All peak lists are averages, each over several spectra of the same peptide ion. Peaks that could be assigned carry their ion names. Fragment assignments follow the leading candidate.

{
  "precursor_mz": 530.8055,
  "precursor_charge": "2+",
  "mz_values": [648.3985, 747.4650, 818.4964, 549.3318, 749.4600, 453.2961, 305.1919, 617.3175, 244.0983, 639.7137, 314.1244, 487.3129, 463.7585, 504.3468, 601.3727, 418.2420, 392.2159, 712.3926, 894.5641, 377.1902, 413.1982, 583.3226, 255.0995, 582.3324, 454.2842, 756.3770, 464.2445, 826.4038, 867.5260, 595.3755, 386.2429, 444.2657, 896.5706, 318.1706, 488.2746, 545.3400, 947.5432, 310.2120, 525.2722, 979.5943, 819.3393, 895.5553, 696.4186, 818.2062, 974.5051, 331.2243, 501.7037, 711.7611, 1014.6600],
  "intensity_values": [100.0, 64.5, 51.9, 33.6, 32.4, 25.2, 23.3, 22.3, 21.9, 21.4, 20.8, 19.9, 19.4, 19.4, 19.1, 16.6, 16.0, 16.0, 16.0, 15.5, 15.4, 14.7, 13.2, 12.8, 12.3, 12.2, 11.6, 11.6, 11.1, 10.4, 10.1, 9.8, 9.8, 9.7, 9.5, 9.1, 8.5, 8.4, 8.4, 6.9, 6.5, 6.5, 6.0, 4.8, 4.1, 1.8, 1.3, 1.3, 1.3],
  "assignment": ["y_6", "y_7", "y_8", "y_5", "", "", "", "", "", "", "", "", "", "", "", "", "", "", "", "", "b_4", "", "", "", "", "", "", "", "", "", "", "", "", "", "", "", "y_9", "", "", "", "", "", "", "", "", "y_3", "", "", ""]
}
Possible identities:
#1 (ac)-AEAVVFALAK (99%)
Chemical formula: C50H81N11O14
Calculated monoisotopic mass: 1059.5964 Da
Backbone bonds with an ion: 6 of 9
Residues the ladder does not order: F6-A7, L8-K10

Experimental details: Source species: Zea mays. Fragmentation was carried out by CID.